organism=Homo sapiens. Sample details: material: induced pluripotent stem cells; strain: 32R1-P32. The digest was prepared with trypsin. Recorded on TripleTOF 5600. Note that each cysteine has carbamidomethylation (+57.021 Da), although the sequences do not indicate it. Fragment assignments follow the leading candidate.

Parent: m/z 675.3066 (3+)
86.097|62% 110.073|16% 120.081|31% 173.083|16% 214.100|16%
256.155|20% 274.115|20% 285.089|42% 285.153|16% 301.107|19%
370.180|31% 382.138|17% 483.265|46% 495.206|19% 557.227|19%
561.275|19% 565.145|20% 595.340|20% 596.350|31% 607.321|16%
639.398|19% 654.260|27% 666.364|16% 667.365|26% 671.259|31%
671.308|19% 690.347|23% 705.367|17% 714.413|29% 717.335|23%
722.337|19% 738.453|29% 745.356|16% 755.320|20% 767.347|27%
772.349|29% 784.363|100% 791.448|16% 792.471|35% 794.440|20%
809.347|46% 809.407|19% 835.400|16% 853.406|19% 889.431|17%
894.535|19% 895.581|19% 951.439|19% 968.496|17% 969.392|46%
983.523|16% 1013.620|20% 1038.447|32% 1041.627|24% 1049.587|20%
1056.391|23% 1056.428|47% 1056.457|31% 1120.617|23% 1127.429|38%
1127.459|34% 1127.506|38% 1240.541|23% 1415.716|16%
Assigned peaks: 86.097 imm L/I; 274.115 a2; 285.153 internal GNL; 557.227 b5; 607.321 y5; 654.260 b6-NH3; 722.337 y6; 767.347 b7-NH3; 784.363 b7; 853.406 y16-NH3²⁺; 951.439 b9-NH3; 968.496 b9; 969.392 y8; 1056.428 y9; 1127.459 y10; 1240.541 y11
Possible sequences:
1. WDPTGNLLASCSDDMTLK [0.90]
PTMs: only the fixed ones; Calculated monoisotopic mass: 2022.9027 Da; Precursor error: -2.3 ppm; Share of listed intensity explained: 31%; Source protein: F-box-like/WD repeat-containing protein TBL1XR1 (TBL1XR1, Q9BZK7); Protein positions: 357-374; Organism: Homo sapiens; Precursor neutral mass: 2022.898 Da